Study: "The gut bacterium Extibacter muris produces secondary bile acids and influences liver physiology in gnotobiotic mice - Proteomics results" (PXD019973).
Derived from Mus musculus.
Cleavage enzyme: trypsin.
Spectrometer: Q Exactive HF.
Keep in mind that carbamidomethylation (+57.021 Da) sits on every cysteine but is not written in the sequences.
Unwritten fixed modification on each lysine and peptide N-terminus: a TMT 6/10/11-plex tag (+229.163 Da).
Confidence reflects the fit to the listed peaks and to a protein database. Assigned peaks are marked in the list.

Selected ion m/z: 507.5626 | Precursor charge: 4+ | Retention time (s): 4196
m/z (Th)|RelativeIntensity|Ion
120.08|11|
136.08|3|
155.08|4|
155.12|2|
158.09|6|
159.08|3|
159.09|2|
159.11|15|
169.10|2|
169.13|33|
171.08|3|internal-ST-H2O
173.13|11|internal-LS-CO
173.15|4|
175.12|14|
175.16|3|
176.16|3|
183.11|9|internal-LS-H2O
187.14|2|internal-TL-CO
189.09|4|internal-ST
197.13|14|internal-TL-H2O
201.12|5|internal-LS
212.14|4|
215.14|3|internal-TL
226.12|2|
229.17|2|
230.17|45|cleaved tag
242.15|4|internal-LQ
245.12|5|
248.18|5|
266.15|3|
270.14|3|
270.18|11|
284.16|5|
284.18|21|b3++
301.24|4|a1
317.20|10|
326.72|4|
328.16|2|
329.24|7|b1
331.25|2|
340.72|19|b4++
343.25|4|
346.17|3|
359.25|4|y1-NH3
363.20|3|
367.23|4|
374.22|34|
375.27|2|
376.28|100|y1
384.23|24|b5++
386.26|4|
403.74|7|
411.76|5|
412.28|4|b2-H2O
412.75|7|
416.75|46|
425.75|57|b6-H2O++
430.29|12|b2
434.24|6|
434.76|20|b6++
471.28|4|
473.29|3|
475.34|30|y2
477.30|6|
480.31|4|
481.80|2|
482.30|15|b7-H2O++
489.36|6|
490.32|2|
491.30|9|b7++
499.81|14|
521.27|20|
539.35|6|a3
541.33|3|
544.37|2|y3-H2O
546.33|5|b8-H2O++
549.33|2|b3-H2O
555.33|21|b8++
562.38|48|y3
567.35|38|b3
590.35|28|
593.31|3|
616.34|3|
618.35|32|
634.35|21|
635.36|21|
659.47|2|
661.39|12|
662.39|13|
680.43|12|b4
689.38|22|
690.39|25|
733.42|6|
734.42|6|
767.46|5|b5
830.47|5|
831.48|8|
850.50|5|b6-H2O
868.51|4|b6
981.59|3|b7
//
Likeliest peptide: VTHLSTLQVGSLSVK [99%]
PTMs: only the fixed ones; Molecular formula: C85[13C]8H161N21[15N]2O26; Theoretical neutral mass: 2026.2192 Da; Share of listed intensity explained: 51%; Bond coverage: 11 of 14; Observed mass: 2026.221 Da; Stretches of unproven order: V9-L12